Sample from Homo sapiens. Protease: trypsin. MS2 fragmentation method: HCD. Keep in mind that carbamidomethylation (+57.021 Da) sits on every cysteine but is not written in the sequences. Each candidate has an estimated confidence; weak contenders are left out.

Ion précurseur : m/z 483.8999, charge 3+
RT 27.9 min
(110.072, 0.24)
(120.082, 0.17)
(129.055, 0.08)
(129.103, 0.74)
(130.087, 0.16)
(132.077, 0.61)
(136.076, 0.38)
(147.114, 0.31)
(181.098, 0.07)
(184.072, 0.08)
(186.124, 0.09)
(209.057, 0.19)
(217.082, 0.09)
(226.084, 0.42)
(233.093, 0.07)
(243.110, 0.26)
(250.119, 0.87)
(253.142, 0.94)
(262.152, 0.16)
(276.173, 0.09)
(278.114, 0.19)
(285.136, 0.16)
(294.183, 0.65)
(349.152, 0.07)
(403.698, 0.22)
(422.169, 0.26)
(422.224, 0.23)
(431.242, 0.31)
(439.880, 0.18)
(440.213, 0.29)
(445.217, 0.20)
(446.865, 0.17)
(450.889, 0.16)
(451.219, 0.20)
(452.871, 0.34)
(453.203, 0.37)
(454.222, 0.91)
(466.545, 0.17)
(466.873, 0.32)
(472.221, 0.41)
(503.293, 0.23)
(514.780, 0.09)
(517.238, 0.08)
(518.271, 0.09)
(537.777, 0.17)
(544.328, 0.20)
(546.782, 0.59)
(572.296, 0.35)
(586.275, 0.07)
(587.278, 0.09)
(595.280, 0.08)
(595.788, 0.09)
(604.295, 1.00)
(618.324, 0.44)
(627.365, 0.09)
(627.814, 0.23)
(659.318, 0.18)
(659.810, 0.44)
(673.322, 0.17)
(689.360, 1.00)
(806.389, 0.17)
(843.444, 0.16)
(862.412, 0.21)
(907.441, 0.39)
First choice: NQDGKTDM[Oxidation]LHFK
Chance of being right: 0.99
Mods: oxidation on M8 | Intensity explained: 48% | Bond coverage: 9 of 11 | Source protein: Transmembrane protein 231 (TMEM231, Q9H6L2) | Location: 110-121 | Neutral mass: 1448.678 Da | Residues whose order the peaks leave open: N1-Q2, D7-M8
Peaks accounted for:
147.11 → y1+ +K
294.18 → y2+ +F
431.24 → y3+ +H
544.33 → y4+ +L
806.39 → y6+ +DM[Oxidation]
403.70 → y6++
907.44 → y7+ +T
454.22 → y7++
518.27 → y8++ +K
546.78 → y9++ +G
604.30 → y10++ +D
243.11 → b2+ +NQ
129.10 → y1-H2O+
130.09 → y1-NH3+
276.17 → y2-H2O+
627.37 → y5-CH4SO+
843.44 → y7-CH4SO+
422.22 → y7-CH4SO++
445.22 → y7-H2O++
514.78 → y9-CH4SO++
537.78 → y9-H2O++
572.30 → y10-CH4SO++
595.79 → y10-NH3++
659.32 → y11-H2O++
659.81 → y11-NH3++
226.08 → b2-NH3+
110.07 → immonium H
120.08 → immonium F